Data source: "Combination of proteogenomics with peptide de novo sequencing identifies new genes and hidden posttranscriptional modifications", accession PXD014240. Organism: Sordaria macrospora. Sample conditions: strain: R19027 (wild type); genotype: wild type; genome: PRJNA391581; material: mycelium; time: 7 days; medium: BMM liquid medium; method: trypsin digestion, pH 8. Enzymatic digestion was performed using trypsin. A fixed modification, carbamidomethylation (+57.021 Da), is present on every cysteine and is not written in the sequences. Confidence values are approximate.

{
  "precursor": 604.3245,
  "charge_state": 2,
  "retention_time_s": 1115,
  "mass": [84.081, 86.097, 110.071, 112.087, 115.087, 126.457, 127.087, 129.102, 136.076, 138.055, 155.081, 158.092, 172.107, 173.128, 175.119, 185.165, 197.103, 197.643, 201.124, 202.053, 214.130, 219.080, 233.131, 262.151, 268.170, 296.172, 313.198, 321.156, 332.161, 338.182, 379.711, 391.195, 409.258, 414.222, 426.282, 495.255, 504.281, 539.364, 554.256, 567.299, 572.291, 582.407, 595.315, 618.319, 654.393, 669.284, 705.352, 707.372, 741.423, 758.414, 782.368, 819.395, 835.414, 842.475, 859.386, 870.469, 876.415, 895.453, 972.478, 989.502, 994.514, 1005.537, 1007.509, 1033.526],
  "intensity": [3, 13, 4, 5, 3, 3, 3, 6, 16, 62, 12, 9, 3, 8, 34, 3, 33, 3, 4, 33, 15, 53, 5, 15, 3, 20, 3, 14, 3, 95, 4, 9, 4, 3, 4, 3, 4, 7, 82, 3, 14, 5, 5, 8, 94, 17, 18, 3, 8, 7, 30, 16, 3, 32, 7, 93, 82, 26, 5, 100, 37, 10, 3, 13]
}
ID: GRVIIDSEYR
Confidence in the match: 99%
Chemical formula: C52H86N16O17
Explained intensity: 58%
Bond coverage: 8 of 9
Protein match: Dihydrolipoyl dehydrogenase (SMACR_08297, A0A8S8ZJB7)
Location: 331-340
Organism: Sordaria macrospora
Precursor neutral mass: 1206.634 Da
Order not shown by the fragments: G1-R2
Matched peaks: 86.097 = L/I immonium, 112.087 = R-NH3 immonium, 136.076 = Y immonium, 158.092 = y1-NH3+, 175.119 = y1+, 197.103 = b2-NH3+, 214.130 = b2+, 296.172 = b3-NH3+, 313.198 = b3+, 321.156 = y2-NH3+, 338.182 = y2+, 409.258 = b4-NH3+, 426.282 = b4+, 539.364 = b5+, 554.256 = y4+, 567.299 = y9-NH3++, 595.315 = p-H2O++, 654.393 = b6+, 669.284 = y5+, 741.423 = b7+, 782.368 = y6+, 842.475 = a8+, 870.469 = b8+, 895.453 = y7+, 994.514 = y8+, 1005.537 = a9+, 1033.526 = b9+
Further peaks fit a co-eluting peptide: AM[Oxidation]LGNSNLESR (2+, m/z 604.29): 219.080 = b2+, 262.151 = y2+, 332.161 = b3+, 391.195 = y3+, 504.281 = y4+, 618.319 = y5+, 705.352 = y6+, 819.395 = y7+, 876.415 = y8+, 989.502 = y9+